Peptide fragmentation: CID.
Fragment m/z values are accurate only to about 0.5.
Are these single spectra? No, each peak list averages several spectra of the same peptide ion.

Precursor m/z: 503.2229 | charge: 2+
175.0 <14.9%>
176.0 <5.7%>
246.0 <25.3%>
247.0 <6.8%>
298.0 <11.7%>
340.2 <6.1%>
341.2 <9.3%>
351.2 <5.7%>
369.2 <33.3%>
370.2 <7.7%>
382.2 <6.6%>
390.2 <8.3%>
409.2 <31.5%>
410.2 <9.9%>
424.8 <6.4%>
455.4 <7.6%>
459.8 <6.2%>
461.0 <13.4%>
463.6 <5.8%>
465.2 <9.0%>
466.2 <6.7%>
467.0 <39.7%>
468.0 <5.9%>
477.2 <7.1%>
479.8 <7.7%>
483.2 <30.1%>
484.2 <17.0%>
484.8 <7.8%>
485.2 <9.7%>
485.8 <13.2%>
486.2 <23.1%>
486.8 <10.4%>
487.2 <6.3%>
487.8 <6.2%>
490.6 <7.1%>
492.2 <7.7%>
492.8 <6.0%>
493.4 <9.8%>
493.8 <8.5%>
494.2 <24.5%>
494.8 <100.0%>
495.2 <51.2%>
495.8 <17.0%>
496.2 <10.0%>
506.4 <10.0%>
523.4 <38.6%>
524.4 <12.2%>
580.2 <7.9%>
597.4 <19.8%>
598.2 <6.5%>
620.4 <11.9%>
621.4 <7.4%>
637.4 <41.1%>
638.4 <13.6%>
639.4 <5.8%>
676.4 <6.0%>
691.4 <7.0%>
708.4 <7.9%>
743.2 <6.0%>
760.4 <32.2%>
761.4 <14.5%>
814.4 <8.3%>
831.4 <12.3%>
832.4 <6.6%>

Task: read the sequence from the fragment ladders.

Taking the precursor at m/z 503.2229 with its charge of 2+, we get a neutral mass of 1004.431 Da.

y series, reading in from the C-terminus, initial value water plus a proton (19.018):
y1 175.0: +156.0 = R
y2 246.0: +71.0 = A
y3 409.2: +163.2 = Y
y4 523.4: +114.2 = N
y5 637.4: +114.0 = N
y6 708.4: +71.0 = A
From the final y ion to the whole peptide (MH+): 297.0 = an open gap

The b series is read from the N-terminus and starts from a proton (1.007):
b? 298.0: +297.0 = an open gap
b? 369.2: +71.2 = A
b? 483.2: +114.0 = N
b? 597.4: +114.2 = N
b? 760.4: +163.0 = Y
b? 831.4: +71.0 = A
The last b ion falls 156.0 short of MH+ minus water, which corresponds to R

Sequence with mass gaps: {297.0}ANNYAR.

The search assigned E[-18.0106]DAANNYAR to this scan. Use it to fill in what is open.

E[-18.0106]DA accounts for the 297.0 gap (calc. 297.096).
Its calculated mass is 1004.431 Da, and the precursor gives 1004.431.

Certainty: 99%
What each peak is:
prec-NH3++ 495.2
y5+ 637.4
y4+ 523.4
b4+ 369.2
b7+ 760.4
y3+ 409.2
b5+ 483.2
y2+ 246.0
prec-H2O++ 494.2
b6+ 597.4
y1+ 175.0
b7+ iso1 761.4
y5+ iso1 638.4
b8+ 831.4
y4+ iso1 524.4
y5-NH3+ 620.4
b3+ 298.0
y3+ iso1 410.2
b5-H2O+ 465.2
y7++ 390.2
b8-NH3+ 814.4
b6-NH3+ 580.2
y6+ 708.4
b4+ iso1 370.2
y6-NH3+ 691.4
b8+ iso1 832.4
b7-NH3+ 743.2
b4-H2O+ 351.2